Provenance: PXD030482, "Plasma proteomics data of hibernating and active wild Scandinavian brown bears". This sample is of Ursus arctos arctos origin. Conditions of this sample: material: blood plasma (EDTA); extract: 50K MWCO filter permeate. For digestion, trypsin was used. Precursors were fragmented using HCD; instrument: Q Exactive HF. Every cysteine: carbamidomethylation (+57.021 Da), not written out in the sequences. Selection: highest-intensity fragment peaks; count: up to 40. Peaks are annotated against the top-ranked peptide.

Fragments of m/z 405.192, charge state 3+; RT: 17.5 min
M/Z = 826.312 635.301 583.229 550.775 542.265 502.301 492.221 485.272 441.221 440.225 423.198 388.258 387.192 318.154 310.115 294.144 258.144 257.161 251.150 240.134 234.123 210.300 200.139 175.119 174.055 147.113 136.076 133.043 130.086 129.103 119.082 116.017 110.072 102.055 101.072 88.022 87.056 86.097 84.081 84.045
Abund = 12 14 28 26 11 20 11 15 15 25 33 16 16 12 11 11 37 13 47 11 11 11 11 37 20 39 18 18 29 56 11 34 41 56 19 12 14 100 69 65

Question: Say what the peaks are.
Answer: 147.113 is y1; 388.258 is y3; 502.301 is y4; 251.150 is b2; 423.198 is b4; 583.229 is b5; 826.312 is b7; 129.103 is y1-H2O; 130.086 is y1-NH3; 257.161 is y2-H2O; 258.144 is y2-NH3; 485.272 is y4-NH3; 310.115 is int. HGD; 84.045 is imm(E-H2O); 84.081 is imm(K-NH3); 86.097 is imm(L/I); 87.056 is imm(N); 101.072 is imm(Q); 102.055 is imm(E); 110.072 is imm(H); 133.043 is imm(C(cam))

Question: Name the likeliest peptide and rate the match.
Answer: LHGDCENLQK - 99%

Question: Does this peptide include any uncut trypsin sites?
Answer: Zero.

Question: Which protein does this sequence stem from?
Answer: von Willebrand factor (VWF, A0A452SAP8, Ursus americanus), residues 540 to 549; it is shared, with other genes numbering 1.

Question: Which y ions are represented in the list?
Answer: y1, y3 and y4.

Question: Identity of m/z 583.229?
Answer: m/z 583.229 is identified as b5, representing the first 5 residues (LHGDC), charge 1+.